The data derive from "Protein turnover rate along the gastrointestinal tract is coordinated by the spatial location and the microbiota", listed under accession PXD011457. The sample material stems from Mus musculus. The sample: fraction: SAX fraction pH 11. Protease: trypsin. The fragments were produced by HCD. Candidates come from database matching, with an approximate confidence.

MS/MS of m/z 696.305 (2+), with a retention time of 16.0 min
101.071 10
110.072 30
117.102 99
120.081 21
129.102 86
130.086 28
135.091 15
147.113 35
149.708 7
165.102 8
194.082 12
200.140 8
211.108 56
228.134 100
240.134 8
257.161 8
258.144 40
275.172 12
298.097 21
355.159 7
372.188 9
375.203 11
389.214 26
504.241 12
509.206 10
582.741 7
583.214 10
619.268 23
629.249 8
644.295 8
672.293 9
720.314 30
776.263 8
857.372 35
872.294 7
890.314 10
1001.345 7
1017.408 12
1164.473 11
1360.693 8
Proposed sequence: VQFC[+57.0215]HTDDNQK
Certainty: near certain
Could also be: nothing close
Molecular formula: C57H86N18O21S; Explained intensity: 76%; Protein match: Desmocollin-2 (Dsc2, P55292); Observed mass: 1390.595 Da
Fragment ions: 101.071 = Q immonium; 110.072 = H immonium; 120.081 = F immonium; 129.102 = y1-H2O; 130.086 = y1-NH3; 147.113 = y1; 200.140 = a2; 211.108 = b2-NH3; 228.134 = b2; 257.161 = y2-H2O; 258.144 = y2-NH3; 275.172 = y2; 298.097 = C[+57.0215]H internal; 372.188 = y3-NH3; 375.203 = b3; 389.214 = y3; 504.241 = y4; 509.206 = y8^2; 582.741 = y9^2; 619.268 = y5; 644.295 = a5; 672.293 = b5; 720.314 = y6; 857.372 = y7; 1017.408 = y8; 1164.473 = y9